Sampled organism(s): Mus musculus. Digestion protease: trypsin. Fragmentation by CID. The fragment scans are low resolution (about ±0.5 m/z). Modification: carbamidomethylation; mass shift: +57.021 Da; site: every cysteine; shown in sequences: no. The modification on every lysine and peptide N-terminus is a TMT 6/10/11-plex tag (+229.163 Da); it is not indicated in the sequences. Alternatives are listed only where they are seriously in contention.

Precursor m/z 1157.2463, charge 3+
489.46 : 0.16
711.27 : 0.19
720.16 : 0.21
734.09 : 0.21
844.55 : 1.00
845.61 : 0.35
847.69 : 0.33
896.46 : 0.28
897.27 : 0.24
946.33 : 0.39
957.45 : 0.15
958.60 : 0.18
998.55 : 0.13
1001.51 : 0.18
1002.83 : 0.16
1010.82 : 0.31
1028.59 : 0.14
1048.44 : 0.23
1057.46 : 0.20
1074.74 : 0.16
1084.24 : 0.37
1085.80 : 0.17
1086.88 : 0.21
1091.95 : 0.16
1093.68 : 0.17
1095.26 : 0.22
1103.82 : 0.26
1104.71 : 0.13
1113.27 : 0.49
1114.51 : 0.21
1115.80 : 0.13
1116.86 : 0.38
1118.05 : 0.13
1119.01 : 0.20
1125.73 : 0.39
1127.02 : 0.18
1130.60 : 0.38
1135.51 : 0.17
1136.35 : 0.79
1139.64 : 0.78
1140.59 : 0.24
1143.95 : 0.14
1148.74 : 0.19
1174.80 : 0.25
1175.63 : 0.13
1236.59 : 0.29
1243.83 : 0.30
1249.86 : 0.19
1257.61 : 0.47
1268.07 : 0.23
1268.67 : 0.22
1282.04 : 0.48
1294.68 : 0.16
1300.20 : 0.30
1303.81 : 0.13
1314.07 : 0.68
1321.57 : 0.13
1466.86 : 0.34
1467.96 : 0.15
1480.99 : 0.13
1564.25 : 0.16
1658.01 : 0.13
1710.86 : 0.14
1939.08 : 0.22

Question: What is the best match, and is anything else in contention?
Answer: ETNKYEGWPEVVEM[Oxidation]EGCIPQKQD 99%

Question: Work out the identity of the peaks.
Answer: 844.55 -> y5 | 957.45 -> y6 +I | 1174.80 -> y8 +GC | 1303.81 -> y9 +E | 1002.83 -> y15++ | 1466.86 -> b8 | 734.09 -> b8++ | 896.46 -> b11++ +PEV | 946.33 -> b12++ +V | 1010.82 -> b13++ +E | 1084.24 -> b14++ +M[Oxidation] | 1148.74 -> b15++ +E | 1314.07 -> b18++ +GCI | 1113.27 -> b22+++ | 1001.51 -> b13-H2O++ | 1139.64 -> b15-H2O++ | 845.61 -> y5 13C | 1175.63 -> y8 13C | 1467.96 -> b8 13C

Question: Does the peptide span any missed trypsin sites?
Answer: 2, after K4 and K21.

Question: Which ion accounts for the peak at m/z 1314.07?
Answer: Ion: b18++. m/z: 1314.07. Corresponds to the first 18 residues (ETNKYEGWPEVVEMEGCI), charge 2+.

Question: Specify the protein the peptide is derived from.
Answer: Protein FAM3C (Fam3c, Q91VU0), residues 205 to 227.

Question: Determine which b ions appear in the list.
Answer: b8, b11, b12, b13, b14, b15, b18 and b22.